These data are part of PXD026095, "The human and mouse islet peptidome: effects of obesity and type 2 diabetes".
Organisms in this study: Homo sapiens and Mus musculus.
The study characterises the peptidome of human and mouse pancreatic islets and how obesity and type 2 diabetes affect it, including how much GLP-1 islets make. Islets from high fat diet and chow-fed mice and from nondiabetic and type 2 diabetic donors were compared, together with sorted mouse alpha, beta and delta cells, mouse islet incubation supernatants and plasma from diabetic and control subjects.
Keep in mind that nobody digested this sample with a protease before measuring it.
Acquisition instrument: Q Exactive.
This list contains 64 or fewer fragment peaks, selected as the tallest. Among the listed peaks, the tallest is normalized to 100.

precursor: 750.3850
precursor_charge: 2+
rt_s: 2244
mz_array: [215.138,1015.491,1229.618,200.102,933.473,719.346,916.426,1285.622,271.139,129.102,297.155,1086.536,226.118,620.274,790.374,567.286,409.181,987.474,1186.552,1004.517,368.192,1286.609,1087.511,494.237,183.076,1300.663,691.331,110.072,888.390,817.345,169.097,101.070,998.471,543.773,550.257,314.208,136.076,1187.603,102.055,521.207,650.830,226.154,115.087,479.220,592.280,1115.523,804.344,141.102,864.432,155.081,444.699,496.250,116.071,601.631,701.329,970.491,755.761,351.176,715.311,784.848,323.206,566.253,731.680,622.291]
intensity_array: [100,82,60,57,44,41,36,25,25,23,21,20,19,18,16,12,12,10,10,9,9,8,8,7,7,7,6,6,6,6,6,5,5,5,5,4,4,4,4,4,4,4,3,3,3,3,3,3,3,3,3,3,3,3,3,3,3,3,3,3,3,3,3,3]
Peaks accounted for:
215.138: y2 +PV
314.208: y3 +V
933.473: y9
1004.517: y10 +A
1229.618: y12 +PQ
1300.663: y13 +A
650.830: y13++
200.102: b2 +AQ
271.139: b3 +A
368.192: b4 +P
496.250: b5 +Q
567.286: b6 +A
1186.552: b12
1285.622: b13 +V
987.474: y10-NH3
183.076: b2-NH3
479.220: b5-NH3
550.257: b6-NH3
141.102: int(AP-CO)
155.081: int(PG)
169.097: int(AP)
226.118: int(PQ)
297.155: int(QAP)
351.176: int(NHV)
521.207: int(PGDNH)
566.253: int(PQAPGD)
620.274: int(PGDNHV)
101.070: immonium Q
110.072: immonium H
Call: AQAPQAPGDNHVVPV - very high
Elemental formula: C65H102N20O21
Explained intensity: 58%
Bonds covered: 7 of 14
Source protein: Major vault protein (MVP, Q14764)
Protein positions: 877-891
Neutral mass: 1498.755 Da